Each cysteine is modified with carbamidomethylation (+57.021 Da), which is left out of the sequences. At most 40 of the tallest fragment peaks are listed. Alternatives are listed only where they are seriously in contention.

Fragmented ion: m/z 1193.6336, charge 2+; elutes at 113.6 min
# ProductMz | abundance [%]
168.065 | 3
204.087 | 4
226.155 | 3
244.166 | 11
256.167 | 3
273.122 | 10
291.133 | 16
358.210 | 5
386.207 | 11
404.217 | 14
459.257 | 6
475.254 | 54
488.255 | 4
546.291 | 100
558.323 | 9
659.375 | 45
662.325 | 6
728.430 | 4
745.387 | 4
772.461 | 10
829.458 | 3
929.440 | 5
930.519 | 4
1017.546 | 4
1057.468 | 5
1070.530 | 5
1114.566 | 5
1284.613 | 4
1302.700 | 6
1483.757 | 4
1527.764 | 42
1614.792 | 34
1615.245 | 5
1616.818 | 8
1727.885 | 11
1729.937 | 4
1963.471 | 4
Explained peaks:
* 226.16 = y_2-H2O
* 244.17 = y_2
* 256.17 = internal-IAA
* 273.12 = b_2-H2O
* 291.13 = b_2
* 358.21 = y_3
* 386.21 = b_3-H2O
* 404.22 = b_3
* 459.26 = y_4
* 475.25 = b_4
* 546.29 = b_5
* 558.32 = y_5
* 659.38 = b_6
* 728.43 = y_7
* 772.46 = b_7
* 930.52 = y_9
* 1017.55 = y_10
* 1527.76 = y_14
* 1614.79 = y_15
* 1727.89 = y_16
Candidates, best first: {"(+26)-YTIAALLSPYSYSTTAVVTNPK": 0.90}
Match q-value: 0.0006; Source protein: Transthyretin (TTR, P02766); Taxon: Homo sapiens; Residues whose order the peaks leave open: Y1-T2, P9-Y12, A16-V17, P21-K22

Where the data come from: Taxon: Homo sapiens. Digest: trypsin. The peptides were measured on Q Exactive HF.